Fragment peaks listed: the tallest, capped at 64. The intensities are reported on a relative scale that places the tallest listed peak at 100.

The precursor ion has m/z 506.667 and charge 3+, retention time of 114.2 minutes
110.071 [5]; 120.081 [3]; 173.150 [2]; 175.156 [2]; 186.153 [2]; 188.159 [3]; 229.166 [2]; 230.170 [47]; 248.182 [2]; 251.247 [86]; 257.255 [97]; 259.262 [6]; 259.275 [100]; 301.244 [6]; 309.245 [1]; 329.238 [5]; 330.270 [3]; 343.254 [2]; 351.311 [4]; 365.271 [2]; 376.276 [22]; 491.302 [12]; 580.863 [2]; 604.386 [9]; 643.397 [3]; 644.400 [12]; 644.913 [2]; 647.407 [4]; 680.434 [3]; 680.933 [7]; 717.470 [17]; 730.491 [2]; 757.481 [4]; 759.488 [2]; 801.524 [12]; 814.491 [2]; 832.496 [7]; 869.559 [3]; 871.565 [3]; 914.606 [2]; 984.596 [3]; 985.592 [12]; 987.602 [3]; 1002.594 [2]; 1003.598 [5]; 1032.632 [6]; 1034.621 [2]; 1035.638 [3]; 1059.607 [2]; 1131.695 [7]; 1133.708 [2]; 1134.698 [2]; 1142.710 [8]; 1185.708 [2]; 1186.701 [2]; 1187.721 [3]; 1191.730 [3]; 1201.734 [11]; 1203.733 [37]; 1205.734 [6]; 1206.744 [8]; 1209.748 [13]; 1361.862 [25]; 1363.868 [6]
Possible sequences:
  (tmt)-VK(tmt)DLLDK(tmt): 90%
Modified residues: a TMT 6/10/11-plex tag on the N-terminus, a TMT 6/10/11-plex tag on K2 and a TMT 6/10/11-plex tag on K7 | Bonds covered: 6 of 6 | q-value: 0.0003 | Species: Mytilus galloprovincialis | Neutral mass: 1516.979 Da | Order not fixed by the main ion series: none
Interpreted peaks: cleaved tag 230.170, a1 301.244, b1 329.238, y1 376.276, y2 491.302, y3 604.386, y4 717.470, b3 801.524, y5-H2O 814.491, y5 832.496, b4 914.606, b6 1142.710

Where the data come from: Sample: Mytilus galloprovincialis. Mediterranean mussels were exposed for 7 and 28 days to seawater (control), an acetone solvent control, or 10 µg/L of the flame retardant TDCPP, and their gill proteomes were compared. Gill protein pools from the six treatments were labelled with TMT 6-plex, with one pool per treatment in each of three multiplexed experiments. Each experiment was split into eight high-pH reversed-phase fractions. Conditions of this sample: run type: fraction series; material: gills; mixed conditions: control, solvent control (acetone) and TDCPP 10 µg/L at 7 and 28 days; extract: high pH reversed-phase peptide fraction; fraction: fraction 6. The sample was digested using trypsin. Spectra from LTQ Orbitrap Elite.